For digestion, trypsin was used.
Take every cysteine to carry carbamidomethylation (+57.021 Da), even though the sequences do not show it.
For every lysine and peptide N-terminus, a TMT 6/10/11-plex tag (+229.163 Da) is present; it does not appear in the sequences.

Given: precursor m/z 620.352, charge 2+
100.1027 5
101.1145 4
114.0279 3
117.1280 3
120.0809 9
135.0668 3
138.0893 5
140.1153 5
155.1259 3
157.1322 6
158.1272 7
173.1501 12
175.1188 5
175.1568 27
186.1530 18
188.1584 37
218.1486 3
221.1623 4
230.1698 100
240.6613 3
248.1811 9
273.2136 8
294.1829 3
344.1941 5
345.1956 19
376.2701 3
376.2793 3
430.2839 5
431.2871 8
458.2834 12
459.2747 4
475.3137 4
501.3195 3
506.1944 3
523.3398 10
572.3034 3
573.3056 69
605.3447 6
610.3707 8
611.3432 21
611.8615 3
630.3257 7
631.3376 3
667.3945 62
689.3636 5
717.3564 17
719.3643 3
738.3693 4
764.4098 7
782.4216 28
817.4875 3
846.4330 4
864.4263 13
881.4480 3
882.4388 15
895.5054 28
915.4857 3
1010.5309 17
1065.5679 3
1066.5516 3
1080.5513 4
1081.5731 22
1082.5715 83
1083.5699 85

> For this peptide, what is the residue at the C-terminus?
K, lysine.

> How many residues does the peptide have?
Peptide length = 7 residues.

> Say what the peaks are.
whole tag at 230.1698, b3 at 573.3056, y4 at 667.3945, y6 at 895.5054, y5 at 782.4216, p-H2O 2+ at 611.3432, b1 at 345.1956, b5 at 717.3564, b6 at 864.4263, b2 at 458.2834, y2 at 523.3398, immonium F at 120.0809, y3 at 610.3707, b4 at 630.3257, y5-H2O at 764.4098, a2 at 430.2839, a5 at 689.3636

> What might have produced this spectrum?
DLDGSFK
Conf.: near certain

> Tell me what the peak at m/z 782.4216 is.
mz=782.4216; ion=y5; description=the last 5 residues (DGSFK), charge 1+

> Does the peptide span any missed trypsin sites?
None.